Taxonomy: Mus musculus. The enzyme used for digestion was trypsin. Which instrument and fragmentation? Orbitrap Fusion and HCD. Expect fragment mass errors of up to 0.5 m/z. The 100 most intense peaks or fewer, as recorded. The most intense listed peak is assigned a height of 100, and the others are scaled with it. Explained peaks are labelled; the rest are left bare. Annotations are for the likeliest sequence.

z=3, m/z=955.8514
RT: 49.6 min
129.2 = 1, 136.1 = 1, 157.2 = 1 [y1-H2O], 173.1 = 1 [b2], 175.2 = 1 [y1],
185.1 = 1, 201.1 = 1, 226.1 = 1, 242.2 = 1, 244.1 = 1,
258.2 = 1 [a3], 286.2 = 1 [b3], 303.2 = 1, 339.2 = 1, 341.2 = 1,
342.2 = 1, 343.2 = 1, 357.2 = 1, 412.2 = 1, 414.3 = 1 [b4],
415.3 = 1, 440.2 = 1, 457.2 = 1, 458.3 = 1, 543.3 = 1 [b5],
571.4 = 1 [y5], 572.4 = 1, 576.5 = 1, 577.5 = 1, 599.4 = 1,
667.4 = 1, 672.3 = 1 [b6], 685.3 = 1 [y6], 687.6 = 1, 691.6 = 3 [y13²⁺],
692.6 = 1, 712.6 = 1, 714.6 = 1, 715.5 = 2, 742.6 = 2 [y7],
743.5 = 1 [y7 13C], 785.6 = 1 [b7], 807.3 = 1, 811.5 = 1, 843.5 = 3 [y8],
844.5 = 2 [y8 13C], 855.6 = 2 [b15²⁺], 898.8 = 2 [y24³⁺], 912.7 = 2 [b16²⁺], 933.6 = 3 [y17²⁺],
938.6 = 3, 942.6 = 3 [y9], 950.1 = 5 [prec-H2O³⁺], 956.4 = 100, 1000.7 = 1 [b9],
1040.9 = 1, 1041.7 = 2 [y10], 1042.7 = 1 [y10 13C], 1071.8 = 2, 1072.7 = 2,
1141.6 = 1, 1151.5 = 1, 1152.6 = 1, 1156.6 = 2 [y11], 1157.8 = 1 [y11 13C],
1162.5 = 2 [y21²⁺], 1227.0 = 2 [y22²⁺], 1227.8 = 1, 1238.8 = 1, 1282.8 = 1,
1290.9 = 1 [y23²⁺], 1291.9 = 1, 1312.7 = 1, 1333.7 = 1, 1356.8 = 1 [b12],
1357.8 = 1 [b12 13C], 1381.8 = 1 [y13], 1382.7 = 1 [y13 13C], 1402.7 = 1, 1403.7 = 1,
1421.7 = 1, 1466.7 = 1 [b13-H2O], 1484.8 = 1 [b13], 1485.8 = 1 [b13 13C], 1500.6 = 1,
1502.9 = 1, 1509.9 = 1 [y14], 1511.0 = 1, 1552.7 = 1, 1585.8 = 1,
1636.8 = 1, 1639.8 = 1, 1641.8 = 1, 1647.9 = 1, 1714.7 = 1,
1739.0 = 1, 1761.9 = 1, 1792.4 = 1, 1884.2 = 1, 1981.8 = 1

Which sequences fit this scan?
{"TALQEEIKSKVEQPQDVVTGNPTVVR": 0.99}